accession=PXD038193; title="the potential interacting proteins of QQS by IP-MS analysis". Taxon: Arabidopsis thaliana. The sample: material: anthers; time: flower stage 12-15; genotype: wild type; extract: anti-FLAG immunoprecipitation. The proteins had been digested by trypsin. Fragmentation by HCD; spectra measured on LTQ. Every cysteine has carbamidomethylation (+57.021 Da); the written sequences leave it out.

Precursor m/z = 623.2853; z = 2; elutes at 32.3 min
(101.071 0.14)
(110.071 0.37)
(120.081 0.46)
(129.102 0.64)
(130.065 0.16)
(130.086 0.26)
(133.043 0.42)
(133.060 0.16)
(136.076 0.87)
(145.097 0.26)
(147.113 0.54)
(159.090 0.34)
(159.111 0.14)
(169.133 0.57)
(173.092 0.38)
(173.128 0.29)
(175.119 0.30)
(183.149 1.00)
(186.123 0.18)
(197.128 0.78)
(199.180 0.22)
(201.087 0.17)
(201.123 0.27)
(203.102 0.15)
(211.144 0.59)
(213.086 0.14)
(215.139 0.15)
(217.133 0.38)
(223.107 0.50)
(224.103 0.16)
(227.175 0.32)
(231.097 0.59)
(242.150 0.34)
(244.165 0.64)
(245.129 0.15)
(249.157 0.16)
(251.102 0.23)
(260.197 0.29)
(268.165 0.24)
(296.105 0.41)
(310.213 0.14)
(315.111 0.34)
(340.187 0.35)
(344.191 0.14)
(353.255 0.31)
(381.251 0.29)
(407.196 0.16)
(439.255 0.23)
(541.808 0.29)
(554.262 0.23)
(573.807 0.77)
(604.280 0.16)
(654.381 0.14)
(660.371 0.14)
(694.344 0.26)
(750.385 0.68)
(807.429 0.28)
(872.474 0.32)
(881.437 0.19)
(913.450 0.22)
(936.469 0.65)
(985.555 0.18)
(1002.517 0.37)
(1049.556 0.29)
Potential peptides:
* ATCYPVFMEK (prob. 99%)
Molecular formula: C56H84N12O16S2 | Calculated mass: 1244.5570 Da | Error: -0.7 ppm | Explained intensity: 26% | Neutral mass: 1244.556 Da
Annotation:
| m/z | ion |
|---|---|
| 120.081 | imm F |
| 129.102 | y1-H2O |
| 130.086 | y1-NH3 |
| 133.043 | imm C(cam) |
| 136.076 | imm Y |
| 145.097 | a2 |
| 147.113 | y1 |
| 173.092 | b2 |
| 315.111 | b3-H2O |
| 407.196 | y3 |
| 554.262 | y4 |
| 604.280 | int. PVFME |
| 750.385 | y6 |
| 913.450 | y7 |
Another precursor seems to contribute: VPIEITM[Oxidation]GELK (2+, m/z 623.34): b2 197.128, y2 260.197, b3 310.213, b4 439.255, y6 694.344, y7 807.429, y8 936.469, y9 1049.556